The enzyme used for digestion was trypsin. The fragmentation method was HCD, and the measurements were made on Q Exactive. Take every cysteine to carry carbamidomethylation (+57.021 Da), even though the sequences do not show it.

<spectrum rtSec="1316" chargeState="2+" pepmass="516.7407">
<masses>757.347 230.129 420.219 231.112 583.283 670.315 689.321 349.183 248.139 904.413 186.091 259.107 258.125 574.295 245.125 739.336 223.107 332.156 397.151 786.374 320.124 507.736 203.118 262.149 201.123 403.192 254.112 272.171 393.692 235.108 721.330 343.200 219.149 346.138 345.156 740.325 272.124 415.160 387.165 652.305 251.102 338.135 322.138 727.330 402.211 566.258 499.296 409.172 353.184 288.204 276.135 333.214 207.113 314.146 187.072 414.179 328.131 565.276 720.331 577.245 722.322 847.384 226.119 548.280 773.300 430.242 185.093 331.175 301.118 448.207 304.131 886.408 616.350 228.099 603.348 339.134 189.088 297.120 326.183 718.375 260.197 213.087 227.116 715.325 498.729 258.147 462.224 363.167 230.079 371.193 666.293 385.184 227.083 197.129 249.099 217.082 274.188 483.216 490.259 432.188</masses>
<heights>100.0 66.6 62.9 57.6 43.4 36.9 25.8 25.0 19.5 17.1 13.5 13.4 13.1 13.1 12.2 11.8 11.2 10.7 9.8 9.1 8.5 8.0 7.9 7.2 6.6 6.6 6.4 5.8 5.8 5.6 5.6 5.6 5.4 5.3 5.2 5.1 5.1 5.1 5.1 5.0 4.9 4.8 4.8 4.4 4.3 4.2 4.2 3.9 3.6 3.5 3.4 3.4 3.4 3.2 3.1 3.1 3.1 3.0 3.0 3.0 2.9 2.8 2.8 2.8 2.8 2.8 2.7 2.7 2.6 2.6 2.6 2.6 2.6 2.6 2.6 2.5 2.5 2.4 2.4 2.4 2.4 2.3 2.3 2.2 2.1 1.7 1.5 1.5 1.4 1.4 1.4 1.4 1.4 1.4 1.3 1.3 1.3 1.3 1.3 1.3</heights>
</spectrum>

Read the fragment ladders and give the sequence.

With m/z 516.7407 and charge 2+, the precursor has a neutral mass of 1031.467 Da.

y ladder as read from the C-terminus, with water plus a proton (19.018) as the base:
y2 262.149: +243.131 = tentatively D + K, or R + S, order unknown
y3 349.183: +87.034 = S
y4 420.219: +71.036 = A
y5 583.283: +163.064 = Y
y6 670.315: +87.032 = S
y7 757.347: +87.032 = S
y8 904.413: +147.066 = F
Gap between the last y ion and the whole peptide (MH+): 128.06 = Q

b ions read from the N-terminal end; the starting point is a proton (1.007):
b2 276.135: +275.128 = tentatively F + Q, or K + M(+15.99), order unknown
b3 363.167: +87.032 = S

Reading, N- to C-terminus: QFSSYAS<243.131> (unresolved stretches are given as masses).

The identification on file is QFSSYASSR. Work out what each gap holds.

Gap 243.131 -> SR (243.133)
Total: 1031.467 Da calculated, 1031.467 Da from the precursor.

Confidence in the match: 99%
Annotation:
207.113 → internal FS-CO
223.107 → internal SY-CO
235.108 → internal FS
245.125 → y2-NH3
248.139 → a2
251.102 → internal SY
258.125 → b2-H2O
259.107 → b2-NH3
262.149 → y2
276.135 → b2
304.131 → internal FSS-H2O
320.124 → internal SSY-H2O
322.138 → internal FSS
331.175 → y3-H2O
332.156 → y3-NH3
338.135 → internal SSY
345.156 → b3-H2O
346.138 → b3-NH3
349.183 → y3
363.167 → b3
402.211 → y4-H2O
403.192 → y4-NH3
409.172 → internal SSYA
420.219 → y4
432.188 → b4-H2O
507.736 → p-H2O++
565.276 → y5-H2O
566.258 → y5-NH3
583.283 → y5
652.305 → y6-H2O
666.293 → b6-H2O
670.315 → y6
739.336 → y7-H2O
740.325 → y7-NH3
757.347 → y7
886.408 → y8-H2O
904.413 → y8